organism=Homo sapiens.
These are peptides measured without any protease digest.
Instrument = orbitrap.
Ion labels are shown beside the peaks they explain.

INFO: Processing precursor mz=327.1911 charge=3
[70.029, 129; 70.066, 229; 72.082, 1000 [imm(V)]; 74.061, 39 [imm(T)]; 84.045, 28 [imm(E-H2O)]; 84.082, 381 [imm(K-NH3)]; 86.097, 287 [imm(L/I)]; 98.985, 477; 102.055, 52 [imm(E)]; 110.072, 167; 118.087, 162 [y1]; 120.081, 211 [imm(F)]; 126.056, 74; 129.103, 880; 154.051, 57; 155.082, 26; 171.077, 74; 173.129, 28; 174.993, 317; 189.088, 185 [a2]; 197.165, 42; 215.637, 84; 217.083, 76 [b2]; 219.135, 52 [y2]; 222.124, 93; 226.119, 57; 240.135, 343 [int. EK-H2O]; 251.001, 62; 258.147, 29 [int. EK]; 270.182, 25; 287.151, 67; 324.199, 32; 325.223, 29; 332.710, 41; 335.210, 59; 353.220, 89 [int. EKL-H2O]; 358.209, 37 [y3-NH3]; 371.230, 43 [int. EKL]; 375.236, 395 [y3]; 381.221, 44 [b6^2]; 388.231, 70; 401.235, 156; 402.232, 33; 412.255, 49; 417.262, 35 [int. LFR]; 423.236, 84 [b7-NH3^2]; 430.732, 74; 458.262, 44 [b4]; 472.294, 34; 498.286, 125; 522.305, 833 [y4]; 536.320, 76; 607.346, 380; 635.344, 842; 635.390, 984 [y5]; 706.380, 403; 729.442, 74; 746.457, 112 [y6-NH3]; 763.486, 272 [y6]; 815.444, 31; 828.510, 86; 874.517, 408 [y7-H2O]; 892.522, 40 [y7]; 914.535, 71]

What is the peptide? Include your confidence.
{"SEKLFRTV": "99%"}
Probably co-isolated: RMLPHAPGV, 3+, precursor 326.52. Ions: 401.24 -> b3 | 498.29 -> b4 | 635.34 -> b5 | 706.38 -> b6